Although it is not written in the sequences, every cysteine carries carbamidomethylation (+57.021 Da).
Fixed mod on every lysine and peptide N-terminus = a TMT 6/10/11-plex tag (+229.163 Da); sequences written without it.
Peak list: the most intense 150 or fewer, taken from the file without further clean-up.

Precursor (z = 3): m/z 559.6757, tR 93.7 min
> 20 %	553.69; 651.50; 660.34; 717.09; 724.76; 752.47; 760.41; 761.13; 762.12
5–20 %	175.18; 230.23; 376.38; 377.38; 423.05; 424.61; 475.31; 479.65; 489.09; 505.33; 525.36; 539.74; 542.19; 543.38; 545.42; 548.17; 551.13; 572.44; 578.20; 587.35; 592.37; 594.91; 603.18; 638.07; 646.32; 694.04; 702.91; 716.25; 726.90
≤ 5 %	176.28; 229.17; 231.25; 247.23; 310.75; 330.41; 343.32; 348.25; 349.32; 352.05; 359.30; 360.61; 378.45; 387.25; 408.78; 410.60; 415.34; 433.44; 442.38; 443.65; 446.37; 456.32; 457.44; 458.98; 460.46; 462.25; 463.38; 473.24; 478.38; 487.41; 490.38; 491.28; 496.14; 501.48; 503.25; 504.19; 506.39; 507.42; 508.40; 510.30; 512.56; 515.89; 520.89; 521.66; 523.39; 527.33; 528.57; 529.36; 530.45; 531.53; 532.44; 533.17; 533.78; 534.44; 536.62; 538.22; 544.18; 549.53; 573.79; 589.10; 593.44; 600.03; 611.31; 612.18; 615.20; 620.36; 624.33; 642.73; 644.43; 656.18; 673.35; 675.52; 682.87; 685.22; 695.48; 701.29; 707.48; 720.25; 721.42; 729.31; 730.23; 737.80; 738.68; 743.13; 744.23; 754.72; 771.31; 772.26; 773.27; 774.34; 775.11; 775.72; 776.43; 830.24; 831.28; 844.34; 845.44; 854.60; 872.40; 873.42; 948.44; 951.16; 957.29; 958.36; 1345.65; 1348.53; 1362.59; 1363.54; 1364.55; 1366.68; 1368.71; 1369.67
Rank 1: FLKEEVNIAR [0.99]
Mods: only the fixed ones | Formula: C71[13C]8H131N17[15N]2O20 | Intensity explained: 19% | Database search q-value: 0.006 | Source protein: Neuronal-specific septin-3 (SEPTIN3, Q9UH03) | Location: 153-162 | Observed mass: 1676.005 Da
Marked peaks:
660.34 b7++
603.18 b6++
489.09 b4++
716.25 b8++
424.61 b3++
572.44 y5
175.18 y1
701.29 y6
473.24 y4
490.38 b2
349.32 a1
491.28 b2 isotope

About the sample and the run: Sample organism: Homo sapiens. Sample conditions: run type: fraction series; material: hiPSC-derived pancreatic endocrine cells and adult pancreatic islets (mixed in TMT pool); extract: basic pH reversed-phase peptide fraction. Proteolysis: trypsin. The peptide ions were fragmented by CID; the mass spectrometer was Orbitrap Fusion. Fragments were measured at unit resolution, so match them within 0.5 m/z.